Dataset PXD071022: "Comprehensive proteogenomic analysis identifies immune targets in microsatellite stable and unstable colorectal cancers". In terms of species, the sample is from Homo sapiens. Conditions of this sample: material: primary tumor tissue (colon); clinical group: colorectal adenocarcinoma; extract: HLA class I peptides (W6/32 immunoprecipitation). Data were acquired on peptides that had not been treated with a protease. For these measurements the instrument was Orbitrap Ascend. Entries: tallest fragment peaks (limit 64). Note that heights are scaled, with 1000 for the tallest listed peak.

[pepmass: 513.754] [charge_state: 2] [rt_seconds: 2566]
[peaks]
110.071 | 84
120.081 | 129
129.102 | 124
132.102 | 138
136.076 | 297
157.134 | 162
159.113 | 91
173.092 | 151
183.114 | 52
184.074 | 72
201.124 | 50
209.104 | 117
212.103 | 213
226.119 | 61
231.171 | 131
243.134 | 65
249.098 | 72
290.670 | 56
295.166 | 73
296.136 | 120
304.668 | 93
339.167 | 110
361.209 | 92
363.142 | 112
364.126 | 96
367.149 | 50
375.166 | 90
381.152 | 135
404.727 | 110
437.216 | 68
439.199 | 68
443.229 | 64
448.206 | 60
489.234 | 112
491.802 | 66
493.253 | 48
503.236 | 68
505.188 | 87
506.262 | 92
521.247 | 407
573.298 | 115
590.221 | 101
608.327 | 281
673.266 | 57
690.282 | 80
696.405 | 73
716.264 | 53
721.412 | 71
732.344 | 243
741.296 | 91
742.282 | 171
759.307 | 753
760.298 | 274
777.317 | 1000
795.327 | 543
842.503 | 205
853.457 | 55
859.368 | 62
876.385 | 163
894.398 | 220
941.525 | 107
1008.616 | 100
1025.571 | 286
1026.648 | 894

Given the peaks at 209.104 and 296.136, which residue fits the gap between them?
Spacing 87.032 -> serine (S), residue mass 87.032.

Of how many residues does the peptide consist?
Length: 9 residues.

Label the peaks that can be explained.
132.102: y1
295.166: y2
506.262: y4
209.104: b2
296.136: b3
521.247: b5
732.344: b7
448.206: b8^2
489.234: y4-17
503.236: b5-18
439.199: b8-18^2
493.253: a5
110.071: imm H
136.076: imm Y

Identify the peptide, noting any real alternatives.
AHSPQPNYI (99%)

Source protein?
Protein HID1 (HID1, Q8IV36), residues 191 to 199.

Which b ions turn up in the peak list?
b2, b3, b5, b7 and b8.

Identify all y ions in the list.
y1, y2 and y4.